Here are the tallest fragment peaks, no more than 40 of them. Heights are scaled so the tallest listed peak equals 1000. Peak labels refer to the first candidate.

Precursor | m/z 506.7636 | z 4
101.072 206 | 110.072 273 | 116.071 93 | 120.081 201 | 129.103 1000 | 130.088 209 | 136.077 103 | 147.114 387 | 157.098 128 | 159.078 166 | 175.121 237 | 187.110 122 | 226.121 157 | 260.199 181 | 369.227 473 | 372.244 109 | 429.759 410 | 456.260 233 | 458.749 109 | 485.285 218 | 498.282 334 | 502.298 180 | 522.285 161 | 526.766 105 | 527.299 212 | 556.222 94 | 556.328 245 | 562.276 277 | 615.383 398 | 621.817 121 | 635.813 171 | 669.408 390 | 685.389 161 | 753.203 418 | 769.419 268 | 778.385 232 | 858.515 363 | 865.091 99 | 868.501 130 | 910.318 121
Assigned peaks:
mz,ion
101.072,imm Q
110.072,imm H
120.081,imm F
159.078,b2
175.121,y1
369.227,y3
456.260,y4
522.285,y14^3+
527.299,y5
562.276,b11^2+
635.813,b12^2+
Match: ASTAEKPETHAFVQASPPR
Confidence: 0.90
Competing matches: none
Molecular formula: C88H138N26O29
Theoretical neutral mass: 2023.0123 Da
Backbone bonds with an ion: 8 of 18
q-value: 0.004
Source protein: DUF3696 domain-containing protein (C3Y92_05975, A0A4P6HI39)
Location: 350-368
Neutral mass: 2023.025 Da

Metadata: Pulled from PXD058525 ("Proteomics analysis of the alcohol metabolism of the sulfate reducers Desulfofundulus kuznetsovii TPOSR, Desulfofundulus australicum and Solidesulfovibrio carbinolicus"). The sample: material: cells; genotype: wild type; treatment: electron donor: ethanol; dose: 20 mM; medium: sulfate basal medium with cobalt and vitamin B12; time: mid-exponential phase. Proteolysis: trypsin. Precursors were fragmented using HCD; instrument: Orbitrap Exploris 480.